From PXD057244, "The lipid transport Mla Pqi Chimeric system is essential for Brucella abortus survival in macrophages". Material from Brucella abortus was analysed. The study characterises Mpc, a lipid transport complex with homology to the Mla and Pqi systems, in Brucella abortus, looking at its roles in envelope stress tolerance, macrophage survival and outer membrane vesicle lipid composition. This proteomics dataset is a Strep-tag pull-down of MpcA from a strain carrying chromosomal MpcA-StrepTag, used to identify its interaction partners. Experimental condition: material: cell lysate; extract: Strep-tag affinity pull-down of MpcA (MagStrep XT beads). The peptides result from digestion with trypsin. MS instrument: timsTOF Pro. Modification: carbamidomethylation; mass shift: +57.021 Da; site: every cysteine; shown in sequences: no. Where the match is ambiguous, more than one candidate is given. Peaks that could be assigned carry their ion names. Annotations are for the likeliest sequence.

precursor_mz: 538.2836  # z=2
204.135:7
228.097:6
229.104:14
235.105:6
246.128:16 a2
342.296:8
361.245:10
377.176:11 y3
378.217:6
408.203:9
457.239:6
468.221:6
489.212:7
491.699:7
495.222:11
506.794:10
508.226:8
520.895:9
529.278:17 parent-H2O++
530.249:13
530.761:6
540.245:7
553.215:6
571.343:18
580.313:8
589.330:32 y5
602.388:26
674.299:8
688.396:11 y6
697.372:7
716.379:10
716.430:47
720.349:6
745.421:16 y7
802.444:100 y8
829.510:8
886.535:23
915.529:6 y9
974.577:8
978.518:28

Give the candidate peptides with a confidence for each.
{"CLGGVVLSDR": "secure"}
Apparently also in the isolation window: TSGINGIALTK (2+), giving 361.245 -> y3; 602.388 -> y6; 716.430 -> y7; 829.510 -> y8; 886.535 -> y9